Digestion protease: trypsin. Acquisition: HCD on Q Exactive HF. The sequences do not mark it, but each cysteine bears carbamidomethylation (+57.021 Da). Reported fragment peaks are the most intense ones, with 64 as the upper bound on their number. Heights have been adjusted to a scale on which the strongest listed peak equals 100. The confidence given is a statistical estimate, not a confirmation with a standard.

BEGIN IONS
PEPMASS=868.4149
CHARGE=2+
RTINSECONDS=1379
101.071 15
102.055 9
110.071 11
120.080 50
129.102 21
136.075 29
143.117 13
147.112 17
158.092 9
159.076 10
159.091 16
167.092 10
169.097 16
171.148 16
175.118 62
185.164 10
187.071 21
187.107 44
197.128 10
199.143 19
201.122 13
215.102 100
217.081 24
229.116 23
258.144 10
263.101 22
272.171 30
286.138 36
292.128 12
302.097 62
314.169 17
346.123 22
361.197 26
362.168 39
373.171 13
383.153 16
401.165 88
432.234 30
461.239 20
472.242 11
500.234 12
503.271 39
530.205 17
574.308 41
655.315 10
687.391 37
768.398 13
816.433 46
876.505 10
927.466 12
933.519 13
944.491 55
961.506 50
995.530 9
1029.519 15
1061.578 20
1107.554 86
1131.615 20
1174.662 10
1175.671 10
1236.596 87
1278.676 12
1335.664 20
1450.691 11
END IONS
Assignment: VDADVEYQELAAAWR
Estimated probability: 99%
Modified residues: none; Backbone bonds with an ion: 13 of 14; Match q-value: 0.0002; Residues the ladder does not order: V1-D2
Annotation: imm Q 101.071, imm E 102.055, imm Y 136.075, y1-NH3 158.092, DA-CO internal 159.076, imm W 159.091, y1 175.118, DA internal 187.071, a2 187.107, VE-CO internal 201.122, b2 215.102, VE internal 229.116, a3 258.144, b3 286.138, YQ internal 292.128, DAD internal 302.097, ELA internal 314.169, y2 361.197, a4 373.171, b4-H2O 383.153, b4 401.165, y3 432.234, a5 472.242, b5 500.234, y4 503.271, y5 574.308, y6 687.391, y7 816.433, y8-NH3 927.466, y8 944.491, y9 1107.554, y10 1236.596, y11 1335.664, y12 1450.691